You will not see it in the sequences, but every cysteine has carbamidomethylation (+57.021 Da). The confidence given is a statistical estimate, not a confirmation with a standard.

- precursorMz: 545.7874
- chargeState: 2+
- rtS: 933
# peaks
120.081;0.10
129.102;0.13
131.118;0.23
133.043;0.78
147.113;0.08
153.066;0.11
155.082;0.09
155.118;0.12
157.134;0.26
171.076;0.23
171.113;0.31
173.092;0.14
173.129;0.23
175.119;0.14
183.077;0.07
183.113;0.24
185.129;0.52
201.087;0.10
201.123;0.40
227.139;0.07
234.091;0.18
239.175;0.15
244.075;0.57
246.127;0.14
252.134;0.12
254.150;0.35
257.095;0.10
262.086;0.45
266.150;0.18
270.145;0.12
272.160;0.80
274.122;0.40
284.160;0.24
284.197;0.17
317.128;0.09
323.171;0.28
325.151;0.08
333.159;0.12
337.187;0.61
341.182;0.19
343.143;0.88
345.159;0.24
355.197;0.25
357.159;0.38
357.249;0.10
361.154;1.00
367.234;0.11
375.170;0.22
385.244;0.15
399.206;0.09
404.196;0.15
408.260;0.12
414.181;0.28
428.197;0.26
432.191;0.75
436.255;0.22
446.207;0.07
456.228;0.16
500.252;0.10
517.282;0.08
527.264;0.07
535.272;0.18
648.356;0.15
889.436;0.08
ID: EAELLTSAEK
Posterior probability: 0.90
Modifications: none; Elemental formula: C46H79N11O19; Precursor neutral mass: 1089.560 Da
What each peak is:
ion	m/z
y1-H2O	129.102
y1	147.113
a2	173.092
b2-H2O	183.077
b2	201.087
y5	535.272
y6	648.356

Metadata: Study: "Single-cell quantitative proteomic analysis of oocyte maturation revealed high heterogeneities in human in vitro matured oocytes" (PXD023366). This one is from Homo sapiens. Sample conditions: material: oocyte (single cell); time: metaphase II; treatment: in vitro maturation. Enzymatic digestion was performed using trypsin. The instrument was Q Exactive HF, and the fragmentation method was HCD.